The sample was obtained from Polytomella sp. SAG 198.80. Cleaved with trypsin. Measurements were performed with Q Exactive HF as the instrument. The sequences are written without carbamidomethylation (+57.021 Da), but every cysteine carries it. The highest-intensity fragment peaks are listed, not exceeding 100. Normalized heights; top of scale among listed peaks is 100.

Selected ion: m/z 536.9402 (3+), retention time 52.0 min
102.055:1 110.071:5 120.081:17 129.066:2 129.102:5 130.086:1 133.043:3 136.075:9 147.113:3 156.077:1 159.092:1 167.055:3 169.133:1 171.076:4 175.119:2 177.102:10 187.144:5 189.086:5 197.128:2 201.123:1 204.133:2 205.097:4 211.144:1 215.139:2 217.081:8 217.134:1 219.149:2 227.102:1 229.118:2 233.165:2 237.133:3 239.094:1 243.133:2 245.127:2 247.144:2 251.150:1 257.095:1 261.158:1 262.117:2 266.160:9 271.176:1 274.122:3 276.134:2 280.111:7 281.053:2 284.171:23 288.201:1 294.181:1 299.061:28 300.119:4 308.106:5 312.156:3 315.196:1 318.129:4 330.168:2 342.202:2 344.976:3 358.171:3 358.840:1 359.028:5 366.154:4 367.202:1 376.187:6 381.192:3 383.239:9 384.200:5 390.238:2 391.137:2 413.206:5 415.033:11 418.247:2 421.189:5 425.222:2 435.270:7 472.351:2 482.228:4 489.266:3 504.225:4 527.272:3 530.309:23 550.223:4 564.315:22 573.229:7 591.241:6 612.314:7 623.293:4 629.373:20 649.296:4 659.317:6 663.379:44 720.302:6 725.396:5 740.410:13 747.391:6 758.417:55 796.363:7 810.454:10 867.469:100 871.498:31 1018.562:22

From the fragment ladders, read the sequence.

Charge 3+ and m/z 536.9402 put the neutral mass of the precursor at 1607.799 Da.

y-ion ladder, read starting at the C-terminus, from H2O plus a proton (19.018):
y1 147.113: +128.095 = K
y2 284.171: +137.058 = H
y3 383.239: +99.068 = V
y4 530.309: +147.070 = F
y5 629.373: +99.064 = V
y6 758.417: +129.044 = E
y7 871.498: +113.081 = L/I
y8 1018.562: +147.064 = F
The gap from the last y ion to the whole peptide (MH+) is 590.24, which corresponds to an unassigned stretch

Series: b; read from: N-terminus; start: a proton (1.007):
b2 217.081: +216.074 = a gap consistent with D + T, or E + S
b3 318.129: +101.048 = T
b5 591.241: +273.112 = a gap consistent with C(+57.02) + L/I, or S + W

Combined: [gap 216.074]T[gap 273.112]FLEVFVHK. These steps give only the mass of each gap. Any L could be I.

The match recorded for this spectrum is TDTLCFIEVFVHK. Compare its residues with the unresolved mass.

- TD: calculated 216.075, observed 216.074
- LC[+57.0215]: calculated 273.115, observed 273.112
Peptide mass: 1607.802 Da (calculated).

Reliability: secure, 99%
Fragment assignments: 102.055 -> E immonium; 110.071 -> H immonium; 120.081 -> F immonium; 129.102 -> y1-H2O; 130.086 -> y1-NH3; 133.043 -> C(cam) immonium; 147.113 -> y1; 189.086 -> a2; 217.081 -> b2; 266.160 -> y2-H2O; 284.171 -> y2; 300.119 -> b3-H2O; 315.196 -> y5(2+); 318.129 -> b3; 342.202 -> int IEV; 376.187 -> int EVF; 383.239 -> y3; 384.200 -> int FVH; 413.206 -> b4-H2O; 421.189 -> int LCF; 489.266 -> int FIEV; 530.309 -> y4; 573.229 -> b5-H2O; 591.241 -> b5; 629.373 -> y5; 720.302 -> b6-H2O; 740.410 -> y6-H2O; 758.417 -> y6; 871.498 -> y7; 1018.562 -> y8